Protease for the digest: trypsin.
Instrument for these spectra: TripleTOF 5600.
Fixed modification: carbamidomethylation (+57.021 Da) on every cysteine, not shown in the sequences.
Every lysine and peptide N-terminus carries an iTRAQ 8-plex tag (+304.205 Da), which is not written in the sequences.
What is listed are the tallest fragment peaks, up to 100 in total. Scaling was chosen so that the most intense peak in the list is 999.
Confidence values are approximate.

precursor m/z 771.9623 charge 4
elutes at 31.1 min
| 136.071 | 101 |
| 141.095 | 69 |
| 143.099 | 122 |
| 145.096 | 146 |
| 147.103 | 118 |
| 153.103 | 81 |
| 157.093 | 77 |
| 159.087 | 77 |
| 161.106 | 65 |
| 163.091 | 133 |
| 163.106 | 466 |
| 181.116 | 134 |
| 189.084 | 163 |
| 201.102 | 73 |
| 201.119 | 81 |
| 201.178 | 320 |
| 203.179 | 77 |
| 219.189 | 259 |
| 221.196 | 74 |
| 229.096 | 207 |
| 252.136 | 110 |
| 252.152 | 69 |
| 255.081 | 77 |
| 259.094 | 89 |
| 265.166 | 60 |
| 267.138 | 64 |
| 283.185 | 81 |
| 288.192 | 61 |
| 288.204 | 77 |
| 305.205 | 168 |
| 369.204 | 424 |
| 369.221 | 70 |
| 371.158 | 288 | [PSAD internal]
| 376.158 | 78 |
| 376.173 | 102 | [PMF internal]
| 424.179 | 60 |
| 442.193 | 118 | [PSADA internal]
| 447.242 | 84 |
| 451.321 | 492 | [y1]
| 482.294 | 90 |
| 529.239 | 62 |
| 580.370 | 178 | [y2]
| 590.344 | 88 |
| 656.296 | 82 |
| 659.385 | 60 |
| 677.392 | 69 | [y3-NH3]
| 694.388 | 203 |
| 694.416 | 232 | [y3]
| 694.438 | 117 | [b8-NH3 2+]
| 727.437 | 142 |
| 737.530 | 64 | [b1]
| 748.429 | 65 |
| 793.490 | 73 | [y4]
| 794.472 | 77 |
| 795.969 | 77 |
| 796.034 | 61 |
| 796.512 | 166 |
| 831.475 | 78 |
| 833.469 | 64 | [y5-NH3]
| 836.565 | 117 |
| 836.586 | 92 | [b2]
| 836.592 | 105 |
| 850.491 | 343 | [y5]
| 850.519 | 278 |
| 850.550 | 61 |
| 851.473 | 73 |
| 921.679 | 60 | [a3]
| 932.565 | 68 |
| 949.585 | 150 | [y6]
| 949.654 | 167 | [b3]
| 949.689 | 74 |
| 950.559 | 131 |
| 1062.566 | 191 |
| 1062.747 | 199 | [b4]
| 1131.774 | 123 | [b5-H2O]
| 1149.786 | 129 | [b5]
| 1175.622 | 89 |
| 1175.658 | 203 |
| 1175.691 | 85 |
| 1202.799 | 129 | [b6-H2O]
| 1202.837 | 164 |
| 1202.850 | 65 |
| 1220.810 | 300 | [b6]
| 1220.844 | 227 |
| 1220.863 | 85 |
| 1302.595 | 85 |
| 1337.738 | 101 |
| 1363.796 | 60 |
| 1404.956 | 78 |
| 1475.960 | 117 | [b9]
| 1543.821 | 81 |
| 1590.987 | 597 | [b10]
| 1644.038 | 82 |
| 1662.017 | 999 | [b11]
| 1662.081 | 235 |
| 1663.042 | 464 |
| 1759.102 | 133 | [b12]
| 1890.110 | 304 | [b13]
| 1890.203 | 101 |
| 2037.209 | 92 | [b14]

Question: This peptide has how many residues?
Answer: Its length is 21 residues.

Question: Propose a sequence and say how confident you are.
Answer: KVIISAPSADAPMFVVGVNEK 0.99

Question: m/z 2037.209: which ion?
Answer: What appears at m/z 2037.209 is b14, namely the first 14 residues (KVIISAPSADAPMF), charge 1+.